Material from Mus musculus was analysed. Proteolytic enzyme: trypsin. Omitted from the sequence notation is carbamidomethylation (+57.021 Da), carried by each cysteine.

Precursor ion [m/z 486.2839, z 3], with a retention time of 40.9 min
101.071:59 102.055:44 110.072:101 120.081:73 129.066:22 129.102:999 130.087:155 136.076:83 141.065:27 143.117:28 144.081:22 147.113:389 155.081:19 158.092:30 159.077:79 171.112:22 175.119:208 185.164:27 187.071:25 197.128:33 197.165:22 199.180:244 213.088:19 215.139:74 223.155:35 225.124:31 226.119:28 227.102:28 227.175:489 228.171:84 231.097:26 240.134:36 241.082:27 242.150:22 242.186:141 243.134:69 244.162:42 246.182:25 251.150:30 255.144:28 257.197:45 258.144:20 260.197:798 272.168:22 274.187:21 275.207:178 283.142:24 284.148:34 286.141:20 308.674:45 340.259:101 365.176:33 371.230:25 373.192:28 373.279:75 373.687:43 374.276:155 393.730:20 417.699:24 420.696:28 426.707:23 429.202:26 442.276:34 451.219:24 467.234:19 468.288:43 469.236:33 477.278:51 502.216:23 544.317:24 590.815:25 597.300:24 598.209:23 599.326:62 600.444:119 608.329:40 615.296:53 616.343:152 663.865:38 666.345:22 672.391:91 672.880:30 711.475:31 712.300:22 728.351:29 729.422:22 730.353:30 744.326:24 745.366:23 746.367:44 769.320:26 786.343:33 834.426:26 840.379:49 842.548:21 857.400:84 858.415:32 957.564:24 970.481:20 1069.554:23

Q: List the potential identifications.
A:
- IKEEDNQLIVKK (confidence 99%)

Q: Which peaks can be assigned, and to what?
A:
ion	m/z
y1	147.11
y2	275.21
y3	374.28
y5	600.44
y7	842.55
y8	957.56
y10 2+	608.33
b2	242.19
b3	371.23
b5	615.30
b6 2+	365.18
b7	857.40
b7 2+	429.20
b8	970.48
y1-H2O	129.10
y1-NH3	130.09
y2-H2O	257.20
y6-NH3	711.48
y10-H2O 2+	599.33
y11-NH3 2+	663.87
b7-NH3	840.38
b7-NH3 2+	420.70
internal KEED	502.22
Q immonium	101.07
E immonium	102.06